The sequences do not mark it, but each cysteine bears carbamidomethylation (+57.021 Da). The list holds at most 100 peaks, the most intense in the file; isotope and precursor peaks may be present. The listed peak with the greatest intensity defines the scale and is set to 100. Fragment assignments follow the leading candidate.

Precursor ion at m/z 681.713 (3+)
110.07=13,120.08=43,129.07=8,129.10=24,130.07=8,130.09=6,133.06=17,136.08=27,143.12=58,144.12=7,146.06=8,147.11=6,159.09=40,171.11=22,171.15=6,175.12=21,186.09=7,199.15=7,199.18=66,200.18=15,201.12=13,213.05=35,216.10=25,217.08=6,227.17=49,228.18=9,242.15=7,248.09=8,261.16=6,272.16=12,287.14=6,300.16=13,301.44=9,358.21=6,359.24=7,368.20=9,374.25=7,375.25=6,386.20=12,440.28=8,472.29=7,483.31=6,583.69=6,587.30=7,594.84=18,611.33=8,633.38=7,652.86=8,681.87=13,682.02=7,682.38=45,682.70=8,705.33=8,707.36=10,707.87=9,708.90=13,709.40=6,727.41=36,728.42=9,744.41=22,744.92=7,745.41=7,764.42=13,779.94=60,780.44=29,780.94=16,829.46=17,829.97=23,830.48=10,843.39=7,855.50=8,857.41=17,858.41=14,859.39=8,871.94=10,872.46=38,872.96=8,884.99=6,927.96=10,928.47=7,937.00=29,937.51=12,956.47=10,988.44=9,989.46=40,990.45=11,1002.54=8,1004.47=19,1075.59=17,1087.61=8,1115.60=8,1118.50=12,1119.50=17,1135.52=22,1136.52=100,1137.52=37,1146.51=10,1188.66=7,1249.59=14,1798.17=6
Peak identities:
- y1, 175.12
- y3, 359.24
- y7, 727.41
- y8, 855.50
- y10, 1075.59
- y11, 1188.66
- y11^2, 594.84
- y13^2, 708.90
- y14^2, 744.41
- y15^2, 779.94
- y16^2, 829.46
- y18^2, 937.00
- b2, 171.11
- b4, 386.20
- y17-NH3^2, 884.99
- b4-H2O, 368.20
- a2, 143.12
- a4, 358.21
- internal-VAA, 242.15
- internal-ASQ, 287.14
- internal-ALD, 300.16
- immonium Y, 136.08
- a2 isotope, 144.12
- y13^2 isotope, 709.40
- y7 isotope, 728.42
- y14^2 isotope, 744.92
- y15^2 isotope, 780.44
- y15^2 2nd isotope, 780.94
- y16^2 isotope, 829.97
- y16^2 2nd isotope, 830.48
- y18^2 isotope, 937.51
Assignment: VASQVAALDLGYKPGVDAIR
Certainty: near certain, 99%
Monoisotopic mass: 2042.1160 Da
Intensity explained: 33%
From protein: NADH-ubiquinone oxidoreductase 75 kDa subunit, mitochondrial (ndufs1, Q5RKM2)
Location: 523-542
Order not fixed by the main ion series: V1-A2, S3-Q4, L8-D9, G11-Y12, P14-D17, A18-I19

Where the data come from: The origin of the sample is Danio rerio. The sample: material: gastrointestinal tract. The protease used was trypsin. Instrument and fragmentation method: Q Exactive HF, HCD.